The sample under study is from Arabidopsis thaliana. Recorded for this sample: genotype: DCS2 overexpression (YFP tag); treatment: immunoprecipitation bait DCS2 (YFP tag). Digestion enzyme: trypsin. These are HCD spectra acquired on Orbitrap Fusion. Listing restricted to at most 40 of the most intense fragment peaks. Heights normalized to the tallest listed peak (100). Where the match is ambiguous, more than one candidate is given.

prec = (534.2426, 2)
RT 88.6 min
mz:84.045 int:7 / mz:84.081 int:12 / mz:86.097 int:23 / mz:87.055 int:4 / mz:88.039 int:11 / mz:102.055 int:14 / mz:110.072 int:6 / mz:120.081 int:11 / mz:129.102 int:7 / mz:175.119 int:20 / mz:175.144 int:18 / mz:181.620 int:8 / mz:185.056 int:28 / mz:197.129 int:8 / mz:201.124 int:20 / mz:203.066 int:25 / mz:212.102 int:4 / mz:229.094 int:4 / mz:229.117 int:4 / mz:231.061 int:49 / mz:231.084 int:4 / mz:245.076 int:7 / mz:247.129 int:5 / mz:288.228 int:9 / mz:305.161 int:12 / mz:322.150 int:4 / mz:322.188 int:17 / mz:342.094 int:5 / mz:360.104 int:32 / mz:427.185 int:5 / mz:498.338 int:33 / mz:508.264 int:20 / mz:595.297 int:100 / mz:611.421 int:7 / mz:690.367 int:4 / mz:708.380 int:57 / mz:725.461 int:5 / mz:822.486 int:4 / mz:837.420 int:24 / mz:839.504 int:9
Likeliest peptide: DDELSWFR, 99%
Chemical formula: C48H66N12O16; Calculated mass: 1066.4720 Da; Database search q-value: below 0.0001; Measured neutral mass: 1066.471 Da; Order taken from the database: none
Fragment annotation:
mz:84.045 int:7 "E-H2O immonium" / mz:84.081 int:12 "none" / mz:86.097 int:23 "L/I immonium" / mz:87.055 int:4 "none" / mz:88.039 int:11 "a1+" / mz:102.055 int:14 "E immonium" / mz:110.072 int:6 "none" / mz:120.081 int:11 "F immonium" / mz:129.102 int:7 "none" / mz:175.119 int:20 "y1+" / mz:175.144 int:18 "none" / mz:181.620 int:8 "none" / mz:185.056 int:28 "none" / mz:197.129 int:8 "none" / mz:201.124 int:20 "internal LS" / mz:203.066 int:25 "a2+" / mz:212.102 int:4 "none" / mz:229.094 int:4 "none" / mz:229.117 int:4 "none" / mz:231.061 int:49 "b2+" / mz:231.084 int:4 "none" / mz:245.076 int:7 "internal DE" / mz:247.129 int:5 "none" / mz:288.228 int:9 "none" / mz:305.161 int:12 "y2-NH3+" / mz:322.150 int:4 "none" / mz:322.188 int:17 "y2+" / mz:342.094 int:5 "b3-H2O+" / mz:360.104 int:32 "b3+" / mz:427.185 int:5 "none" / mz:498.338 int:33 "none" / mz:508.264 int:20 "y3+" / mz:595.297 int:100 "y4+" / mz:611.421 int:7 "none" / mz:690.367 int:4 "y5-H2O+" / mz:708.380 int:57 "y5+" / mz:725.461 int:5 "none" / mz:822.486 int:4 "none" / mz:837.420 int:24 "y6+" / mz:839.504 int:9 "none"
Probable second peptide in the scan: DLNNLPLLR (2+), giving b2+ 229.117, y4+ 498.338, y5+ 611.421, y6+ 725.461, y7+ 839.504